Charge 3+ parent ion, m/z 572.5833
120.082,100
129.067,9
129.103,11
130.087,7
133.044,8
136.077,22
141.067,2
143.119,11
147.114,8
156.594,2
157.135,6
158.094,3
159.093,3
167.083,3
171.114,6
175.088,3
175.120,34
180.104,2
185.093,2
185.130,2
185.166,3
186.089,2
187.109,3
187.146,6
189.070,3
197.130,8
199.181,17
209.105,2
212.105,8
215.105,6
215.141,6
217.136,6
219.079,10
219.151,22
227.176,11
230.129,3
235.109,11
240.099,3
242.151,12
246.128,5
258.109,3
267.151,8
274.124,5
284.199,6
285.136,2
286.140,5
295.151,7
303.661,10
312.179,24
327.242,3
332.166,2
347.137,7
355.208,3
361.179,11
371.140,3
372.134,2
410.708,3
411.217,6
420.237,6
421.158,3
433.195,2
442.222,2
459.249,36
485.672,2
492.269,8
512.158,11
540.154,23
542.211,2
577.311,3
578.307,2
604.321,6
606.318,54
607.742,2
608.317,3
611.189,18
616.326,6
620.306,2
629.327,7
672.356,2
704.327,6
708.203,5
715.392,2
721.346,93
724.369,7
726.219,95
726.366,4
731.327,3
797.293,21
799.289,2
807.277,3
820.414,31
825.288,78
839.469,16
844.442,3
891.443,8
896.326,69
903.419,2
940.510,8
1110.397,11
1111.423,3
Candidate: C[+39.9949]SGDHADVAVDFFHR
Estimated probability: 0.70
Other candidates: another sequence or form, probability 0.30
Measured neutral mass: 1714.728 Da
Identified fragments: imm(F) 120.08 | int VA-CO 143.12 | y2++ 156.59 | y1-NH3 158.09 | int VA 171.11 | y1 175.12 | int DV-CO 187.11 | int HA 209.11 | int DV 215.11 | y3++ 230.13 | int FH 285.14 | int ADV 286.14 | y2-NH3 295.15 | y4++ 303.66 | y2 312.18 | y5++ 361.18 | y6++ 410.71 | y3-NH3 442.22 | y3 459.25 | a5 512.16 | b5 540.15 | y4 606.32 | b6 611.19 | y5-NH3 704.33 | b7-H2O 708.20 | y5 721.35 | b7 726.22 | a8 797.29 | b8-H2O 807.28 | y6 820.41 | b8 825.29 | y7 891.44 | b9 896.33

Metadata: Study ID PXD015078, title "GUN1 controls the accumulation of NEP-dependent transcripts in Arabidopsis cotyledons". The sample analysed here came from Arabidopsis thaliana. Recorded for this sample: strain: Col-0; genotype: wild type; material: seedlings (cotyledons); treatment: lincomycin; time: 6 days after sowing; extract: soluble protein fraction. The protein sample was treated with trypsin for digestion. The measurements were made on Q Exactive.